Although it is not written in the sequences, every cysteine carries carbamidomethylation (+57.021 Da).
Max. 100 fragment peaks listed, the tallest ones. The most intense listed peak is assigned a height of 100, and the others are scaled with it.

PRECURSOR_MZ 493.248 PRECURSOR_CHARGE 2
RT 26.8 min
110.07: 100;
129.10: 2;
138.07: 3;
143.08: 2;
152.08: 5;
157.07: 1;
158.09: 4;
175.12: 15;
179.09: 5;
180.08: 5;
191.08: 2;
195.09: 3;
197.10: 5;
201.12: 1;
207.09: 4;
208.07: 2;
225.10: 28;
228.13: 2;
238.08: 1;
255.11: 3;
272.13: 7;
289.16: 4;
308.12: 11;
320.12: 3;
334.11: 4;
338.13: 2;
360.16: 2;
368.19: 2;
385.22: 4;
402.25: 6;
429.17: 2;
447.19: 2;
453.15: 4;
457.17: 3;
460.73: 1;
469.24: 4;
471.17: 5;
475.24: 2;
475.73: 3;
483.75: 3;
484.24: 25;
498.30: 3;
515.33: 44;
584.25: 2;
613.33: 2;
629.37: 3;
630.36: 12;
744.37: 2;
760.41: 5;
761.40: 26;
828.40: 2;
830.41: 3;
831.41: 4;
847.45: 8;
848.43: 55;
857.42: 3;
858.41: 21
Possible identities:
1. HSMN(deam)ILNR (99%)
Formula: C40H68N14O13S; Calculated mass: 984.4811 Da; Matched intensity: 78%; Residues the ladder does not order: none
Interpreted peaks: 175.12 -> y1 | 289.16 -> y2 | 402.25 -> y3 | 515.33 -> y4 | 630.36 -> y5 | 761.40 -> y6 | 848.43 -> y7 | 225.10 -> b2 | 471.17 -> b4 | 584.25 -> b5 | 158.09 -> y1-NH3 | 272.13 -> y2-NH3 | 385.22 -> y3-NH3 | 498.30 -> y4-NH3 | 613.33 -> y5-NH3 | 744.37 -> y6-NH3 | 830.41 -> y7-H2O | 831.41 -> y7-NH3 | 207.09 -> b2-H2O | 338.13 -> b3-H2O | 453.15 -> b4-H2O | 197.10 -> a2 | 484.24 -> p-H2O^2 | 228.13 -> int. LN | 334.11 -> int. SMN(deam) | 360.16 -> int. MN(deam)I | 447.19 -> int. SMN(deam)I | 110.07 -> Imm-H

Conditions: Organism: Homo sapiens. The proteins had been digested by trypsin. Precursor fragmentation: HCD.